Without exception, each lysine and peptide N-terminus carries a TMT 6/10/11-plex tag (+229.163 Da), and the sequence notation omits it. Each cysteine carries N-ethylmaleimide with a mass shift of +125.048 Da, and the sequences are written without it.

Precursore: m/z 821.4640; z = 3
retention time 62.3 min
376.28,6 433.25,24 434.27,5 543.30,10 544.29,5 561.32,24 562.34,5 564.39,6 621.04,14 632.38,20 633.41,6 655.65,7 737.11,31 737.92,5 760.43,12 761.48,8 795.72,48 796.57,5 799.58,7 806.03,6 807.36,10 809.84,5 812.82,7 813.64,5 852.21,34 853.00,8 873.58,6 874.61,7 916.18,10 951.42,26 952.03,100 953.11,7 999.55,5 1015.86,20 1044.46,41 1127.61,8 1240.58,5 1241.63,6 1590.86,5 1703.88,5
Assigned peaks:
b13++: 795.72
b18++: 1044.46
b14++: 852.21
b12-H2O++: 737.11
b16++ or y16-H2O++: 951.42
y2+: 433.25
y3+: 561.32
b17++: 1015.86
y4+: 632.38
b10++: 621.04
y5+: 760.43
b3+: 543.30
b15++: 916.18
b9+: 1127.61
y5+ 13C: 761.48
y14-H2O++: 874.61
y6+: 873.58
y1+: 376.28
b9++: 564.39
y4+ 13C: 633.41
y2+ 13C: 434.27
b8+: 999.55
b10+: 1240.58
y3+ 13C: 562.34
Likeliest peptide: EALGPSSQQISYVIQAQGK
Confidence: 99%
Modified residues: only the fixed ones
Monoisotopic mass: 2461.3582 Da
Precursor mass error: +4.8 ppm
Explained intensity: 66%
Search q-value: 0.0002
Organism: Mus musculus
Measured neutral mass: 2461.370 Da
Stretches of unproven order: E1-L3, G4-Q8, S11-V13

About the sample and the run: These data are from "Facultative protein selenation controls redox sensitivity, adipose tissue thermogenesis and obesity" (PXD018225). Origin (species): Mus musculus. Protease for the digest: trypsin. The peptide ions were fragmented by CID; the mass spectrometer was LTQ Orbitrap Velos. Low-resolution MS/MS; allow 0.5 m/z on fragment masses.